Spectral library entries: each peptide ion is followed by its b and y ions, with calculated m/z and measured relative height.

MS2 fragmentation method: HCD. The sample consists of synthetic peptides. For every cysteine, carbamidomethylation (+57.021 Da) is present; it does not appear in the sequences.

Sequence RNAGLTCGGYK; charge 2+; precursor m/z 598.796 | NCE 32
> 147.113,100% y1
> 310.176,32% y2
> 367.198,15% y3
> 424.219,25% y4
> 512.294,13% b5
> 584.250,12% y5
> 613.342,25% b6
> 685.297,14% y6
> 773.372,17% b7
> 830.394,15% b8
> 855.403,12% y8
> 887.415,87% b9
> 1050.479,45% b10

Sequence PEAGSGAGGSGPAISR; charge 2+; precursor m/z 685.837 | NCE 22
> 227.103,67% b2
> 262.151,30% y2
> 298.140,50% b3
> 442.193,21% b5
> 570.252,40% b7
> 572.789,46% y14++
> 600.346,25% y6
> 801.421,100% y9
> 929.480,44% y11
> 1016.512,25% y12
> 1073.533,32% y13
> 1109.522,26% b14
> 1144.571,65% y14

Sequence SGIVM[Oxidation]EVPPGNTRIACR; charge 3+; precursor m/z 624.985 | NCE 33
> 145.061,1% b2
> 175.119,5% y1
> 258.145,16% b3
> 357.213,3% b4
> 406.187,1% y3
> 504.249,2% b5
> 519.271,2% y4
> 522.772,8% y9++
> 571.298,100% y10++
> 620.833,30% y11++
> 633.291,2% b6
> 685.354,33% y12++
> 732.360,1% b7
> 758.872,24% y13++
> 776.420,16% y6
> 808.406,8% y14++
> 1044.537,1% y9
> 1141.589,2% y10

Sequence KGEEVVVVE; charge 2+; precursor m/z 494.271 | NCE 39
> 148.060,100% y1
> 186.124,3% b2
> 247.129,45% y2
> 272.142,1% b5++
> 315.166,8% b3
> 321.676,1% b6++
> 346.197,1% y3
> 444.209,14% b4
> 543.277,48% b5
> 642.346,69% b6
> 741.414,29% b7
> 840.483,1% b8

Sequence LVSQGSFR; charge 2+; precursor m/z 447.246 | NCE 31
> 175.119,4% y1
> 213.160,17% b2
> 297.653,1% y5++
> 300.192,1% b3
> 322.187,1% y2
> 341.169,2% y6++
> 390.704,1% y7++
> 409.219,2% y3
> 466.241,18% y4
> 594.299,8% y5
> 681.331,100% y6
> 780.400,10% y7

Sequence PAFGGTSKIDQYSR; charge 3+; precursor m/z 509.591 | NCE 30
> 169.097,63% b2
> 175.119,23% y1
> 262.151,3% y2
> 316.166,6% b3
> 373.187,3% b4
> 430.237,4% b9++
> 455.243,8% y7++
> 487.751,5% b10++
> 498.759,6% y8++
> 551.780,4% b11++
> 553.273,19% y4
> 577.794,13% y10++
> 606.304,57% y11++
> 668.300,27% y5
> 679.839,100% y12++
> 715.357,58% y13++
> 746.383,5% b8
> 781.384,12% y6

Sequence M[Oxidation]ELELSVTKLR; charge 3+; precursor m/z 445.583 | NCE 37
> 175.119,32% y1
> 208.653,1% y3++
> 259.176,9% y4++
> 277.085,11% b2
> 288.203,27% y2
> 308.711,4% y5++
> 352.227,13% y6++
> 390.169,11% b3
> 408.769,7% y7++
> 416.298,32% y3
> 517.346,100% y4
> 519.212,5% b4
> 529.832,1% y9++
> 616.414,26% y5
> 703.446,50% y6
> 816.530,19% y7
> 945.573,7% y8

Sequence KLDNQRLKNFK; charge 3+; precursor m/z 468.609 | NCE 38
> 147.113,100% y1
> 242.186,13% b2
> 294.181,89% y2
> 357.213,7% b3
> 378.212,12% b6++
> 403.256,1% y6++
> 408.224,49% y3
> 434.754,10% b7++
> 467.285,7% y7++
> 498.801,10% b8++
> 524.307,42% y8++
> 536.319,12% y4
> 555.823,7% b9++
> 581.820,61% y9++
> 599.315,12% b5
> 629.357,12% b10++
> 638.362,72% y10++
> 649.403,9% y5
> 755.416,39% b6
> 805.504,8% y6
> 868.500,44% b7
> 933.563,4% y7
> 996.595,2% b8
> 1047.606,8% y8
> 1162.633,8% y9

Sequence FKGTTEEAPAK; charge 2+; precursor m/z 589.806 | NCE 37
> 147.113,25% y1
> 218.150,14% y2
> 276.171,18% b2
> 315.203,100% y3
> 333.192,4% b3
> 386.240,33% y4
> 515.282,12% y5
> 516.272,32% y10++
> 644.325,6% y6
> 745.373,13% y7
> 846.420,14% y8
> 864.410,4% b8
> 903.442,91% y9
> 1031.537,3% y10